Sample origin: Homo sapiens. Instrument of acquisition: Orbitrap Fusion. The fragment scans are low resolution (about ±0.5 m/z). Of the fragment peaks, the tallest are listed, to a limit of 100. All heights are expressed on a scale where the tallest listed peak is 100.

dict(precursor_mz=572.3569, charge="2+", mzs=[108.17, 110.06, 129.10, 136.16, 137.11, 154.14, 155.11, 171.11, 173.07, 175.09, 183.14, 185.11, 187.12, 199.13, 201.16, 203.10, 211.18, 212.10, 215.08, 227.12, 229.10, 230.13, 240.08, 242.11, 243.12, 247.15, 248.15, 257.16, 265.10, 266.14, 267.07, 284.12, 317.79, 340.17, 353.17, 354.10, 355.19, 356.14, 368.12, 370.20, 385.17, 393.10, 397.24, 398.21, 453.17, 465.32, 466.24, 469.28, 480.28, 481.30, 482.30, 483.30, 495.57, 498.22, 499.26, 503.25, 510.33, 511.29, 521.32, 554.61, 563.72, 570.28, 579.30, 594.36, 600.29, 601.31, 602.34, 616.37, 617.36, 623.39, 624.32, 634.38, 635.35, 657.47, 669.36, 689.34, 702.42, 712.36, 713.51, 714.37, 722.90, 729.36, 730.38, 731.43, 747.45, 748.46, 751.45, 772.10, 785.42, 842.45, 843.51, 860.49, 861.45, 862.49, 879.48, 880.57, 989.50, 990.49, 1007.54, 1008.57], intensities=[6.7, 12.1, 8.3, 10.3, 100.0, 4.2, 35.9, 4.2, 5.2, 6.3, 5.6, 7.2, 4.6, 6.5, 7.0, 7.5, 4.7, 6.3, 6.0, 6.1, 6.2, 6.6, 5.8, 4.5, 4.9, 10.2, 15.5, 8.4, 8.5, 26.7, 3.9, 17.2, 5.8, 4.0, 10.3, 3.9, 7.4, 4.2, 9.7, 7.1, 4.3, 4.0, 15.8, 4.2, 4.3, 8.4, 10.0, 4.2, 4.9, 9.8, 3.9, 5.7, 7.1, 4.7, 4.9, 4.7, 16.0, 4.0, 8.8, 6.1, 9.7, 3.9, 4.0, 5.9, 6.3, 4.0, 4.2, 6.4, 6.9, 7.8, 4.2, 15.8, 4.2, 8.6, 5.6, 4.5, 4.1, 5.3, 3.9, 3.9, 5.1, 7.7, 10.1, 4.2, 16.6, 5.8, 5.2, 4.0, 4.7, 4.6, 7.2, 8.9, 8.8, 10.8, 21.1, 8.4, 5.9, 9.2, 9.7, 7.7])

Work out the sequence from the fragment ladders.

The uncharged mass of the precursor at m/z 572.3569 (2+) is 1142.699 Da.

y ions: C-terminus first, starting mass water plus a proton (19.018):
y(n) 155.11: +136.09 = unidentified residues
y(n) 284.12: +129.01 = E
y(n) 397.24: +113.12 = L/I
y(n) 510.33: +113.09 = L/I
y(n) 623.39: +113.06 = L/I
y(n) 751.45: +128.06 = K/Q
y(n) 879.48: +128.03 = K/Q
y(n) 1007.54: +128.06 = K/Q
Beyond the last y ion, up to the whole peptide (MH+): 136.17 = unidentified residues

In the b series, reading runs from the N-terminus and begins at a proton (1.007):
b2 265.10: +264.09 = a gap consistent with T + Y
b4 521.32: +256.22 = maybe K/Q + K/Q
b5 634.38: +113.06 = L/I
b6 747.45: +113.07 = L/I
b7 860.49: +113.04 = L/I
From the last b ion up to MH+ less water: 265.21 = a gap consistent with H + K/Q

These singly charged ions give only part of the sequence: [136.17 Da](K/Q)(K/Q)(K/Q)LLLE[136.09 Da]. L is written for L/I.

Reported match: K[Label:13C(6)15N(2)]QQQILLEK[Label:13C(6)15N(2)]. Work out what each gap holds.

Gap 136.17 -> K[Label:13C(6)15N(2)] (136.109)
Gap 136.09 -> K[Label:13C(6)15N(2)] (136.109)
Calculated mass 1142.699 Da; observed 1142.699 Da.

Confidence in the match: firm, 99%
Ion assignments: 155.11 is y1, 284.12 is y2, 397.24 is y3, 510.33 is y4, 623.39 is y5, 751.45 is y6, 879.48 is y7, 1007.54 is y8, 265.10 is b2, 521.32 is b4, 634.38 is b5, 747.45 is b6, 860.49 is b7, 137.11 is y1-H2O, 266.14 is y2-H2O, 862.49 is y7-NH3, 990.49 is y8-NH3, 247.15 is b2-H2O, 248.15 is b2-NH3, 503.25 is b4-H2O, 616.37 is b5-H2O, 617.36 is b5-NH3, 729.36 is b6-H2O, 730.38 is b6-NH3, 842.45 is b7-H2O, 843.51 is b7-NH3, 398.21 is y3 iso1, 511.29 is y4 iso1, 624.32 is y5 iso1, 635.35 is b5 iso1, 731.43 is b6-NH3 iso1, 748.46 is b6 iso1, 880.57 is y7 iso1, 1008.57 is y8 iso1